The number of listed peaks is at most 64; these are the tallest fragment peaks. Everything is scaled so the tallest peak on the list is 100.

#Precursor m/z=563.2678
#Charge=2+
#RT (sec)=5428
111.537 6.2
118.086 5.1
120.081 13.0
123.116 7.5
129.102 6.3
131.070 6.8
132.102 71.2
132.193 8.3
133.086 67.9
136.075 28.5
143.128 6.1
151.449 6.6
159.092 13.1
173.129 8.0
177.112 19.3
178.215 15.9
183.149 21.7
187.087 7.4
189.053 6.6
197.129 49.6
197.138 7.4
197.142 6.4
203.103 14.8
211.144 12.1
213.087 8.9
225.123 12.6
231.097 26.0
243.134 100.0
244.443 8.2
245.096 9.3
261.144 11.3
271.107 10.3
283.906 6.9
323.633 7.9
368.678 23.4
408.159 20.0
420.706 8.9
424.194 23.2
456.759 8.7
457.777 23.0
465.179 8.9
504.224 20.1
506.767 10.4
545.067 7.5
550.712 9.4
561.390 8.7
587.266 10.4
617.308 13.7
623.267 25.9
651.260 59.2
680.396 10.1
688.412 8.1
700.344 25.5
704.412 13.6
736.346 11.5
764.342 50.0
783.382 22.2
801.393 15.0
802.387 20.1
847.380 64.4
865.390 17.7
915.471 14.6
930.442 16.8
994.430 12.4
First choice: M[+15.9949]PYGWLTEI - 98%
Modifications: oxidation on M1 | Formula: C53H76N10O15S | Precursor error: -0.2 ppm | Matched intensity: 48% | Bond coverage: 7 of 8 | Protein: Mineralization regulator ANKH (ANKH, Q9HCJ1) | Organism: Homo sapiens | Observed mass: 1124.521 Da
Peaks accounted for:
* 243.134 = y2-H2O+
* 132.102 = y1+
* 847.380 = b7-H2O+
* 651.260 = b5+
* 764.342 = b6+
* 136.075 = Y immonium
* 623.267 = a5+
* 700.344 = b6-CH4SO+
* 504.224 = internal PYGW
* 408.159 = b3+
* 865.390 = b7+
* 801.393 = b7-CH4SO+
* 617.308 = internal PYGWL
* 159.092 = W immonium
* 994.430 = b8+
* 736.346 = a6+
* 261.144 = y2+
* 245.096 = b2+
* 465.179 = b4+

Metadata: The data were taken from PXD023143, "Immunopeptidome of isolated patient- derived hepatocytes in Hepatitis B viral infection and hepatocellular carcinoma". Material from Homo sapiens was analysed. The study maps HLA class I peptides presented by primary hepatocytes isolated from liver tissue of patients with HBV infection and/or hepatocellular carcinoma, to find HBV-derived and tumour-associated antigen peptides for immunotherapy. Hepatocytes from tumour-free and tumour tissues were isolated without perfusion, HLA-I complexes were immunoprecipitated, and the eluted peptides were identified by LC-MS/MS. Sample conditions: extract: HLA-I bound peptides (immunoprecipitation). No protease was used to prepare these peptides. Fragmentation: HCD; instrument: Orbitrap Fusion Lumos.